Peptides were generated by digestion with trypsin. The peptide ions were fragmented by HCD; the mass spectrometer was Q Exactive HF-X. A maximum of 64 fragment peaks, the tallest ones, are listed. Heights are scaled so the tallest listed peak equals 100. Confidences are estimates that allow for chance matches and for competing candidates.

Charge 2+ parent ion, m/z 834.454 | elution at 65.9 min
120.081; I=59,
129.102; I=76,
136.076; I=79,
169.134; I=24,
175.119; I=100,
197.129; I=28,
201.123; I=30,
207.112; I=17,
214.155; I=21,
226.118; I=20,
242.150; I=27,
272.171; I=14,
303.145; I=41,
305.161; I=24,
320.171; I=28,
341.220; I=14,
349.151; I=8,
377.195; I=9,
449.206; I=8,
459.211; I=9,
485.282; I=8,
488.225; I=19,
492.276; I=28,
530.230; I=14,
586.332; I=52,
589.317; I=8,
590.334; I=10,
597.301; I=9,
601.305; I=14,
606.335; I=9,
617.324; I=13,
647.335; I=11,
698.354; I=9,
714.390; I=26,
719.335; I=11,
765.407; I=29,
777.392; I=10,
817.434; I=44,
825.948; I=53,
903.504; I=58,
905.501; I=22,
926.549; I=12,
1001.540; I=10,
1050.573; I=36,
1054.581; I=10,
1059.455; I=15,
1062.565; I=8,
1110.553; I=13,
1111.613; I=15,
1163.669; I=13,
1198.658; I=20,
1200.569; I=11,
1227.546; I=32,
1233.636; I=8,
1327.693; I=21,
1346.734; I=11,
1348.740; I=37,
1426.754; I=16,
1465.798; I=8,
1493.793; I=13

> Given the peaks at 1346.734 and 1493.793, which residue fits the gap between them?
Subtraction gives 147.059, which matches the residue mass of phenylalanine (F) (147.068).

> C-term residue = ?
Arginine [R].

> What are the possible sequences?
YRGQIFPTVNGLFR (confidence 0.99)

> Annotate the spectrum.
175.119: y1
136.076: Imm-Y
120.081: Imm-F
903.504: y8
825.948: prec-NH3++
303.145: b2-NH3
1348.740: y12
1050.573: y9
201.123: TV internal
765.407: b6
320.171: b2
242.150: QI internal
305.161: y2-NH3
214.155: QI-CO internal
488.225: b4-NH3
601.305: b5-NH3
1163.669: y10
617.324: b11++
1493.793: b13
1346.734: b12
377.195: b3
606.335: y5
1465.798: a13
589.317: y5-NH3
1062.565: b9
1233.636: b11

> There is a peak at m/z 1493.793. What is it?
m/z 1493.793 is identified as b13, representing the first 13 residues (YRGQIFPTVNGLF), charge 1+.